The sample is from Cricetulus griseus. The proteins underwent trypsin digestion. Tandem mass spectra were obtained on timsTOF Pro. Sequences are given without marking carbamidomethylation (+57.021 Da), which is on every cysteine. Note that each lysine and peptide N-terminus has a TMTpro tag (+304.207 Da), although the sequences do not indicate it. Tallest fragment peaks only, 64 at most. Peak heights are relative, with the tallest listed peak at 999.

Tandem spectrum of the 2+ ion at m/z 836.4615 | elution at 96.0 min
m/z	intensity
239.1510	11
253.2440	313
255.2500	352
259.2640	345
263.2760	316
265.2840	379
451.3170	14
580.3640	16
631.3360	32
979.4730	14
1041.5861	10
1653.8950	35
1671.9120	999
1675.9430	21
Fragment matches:
mz,ion
1671.9120,parent
631.3360,b4
580.3640,y2
979.4730,b7
451.3170,y1
1041.5861,y6
Peptide: GGPDFSNLEK, strong, 85%; alternatively none of these, very weak, 15%
Explained intensity: 38%
Bonds covered: 4 of 9
Order not fixed by the main ion series: G1-D4, F5-N7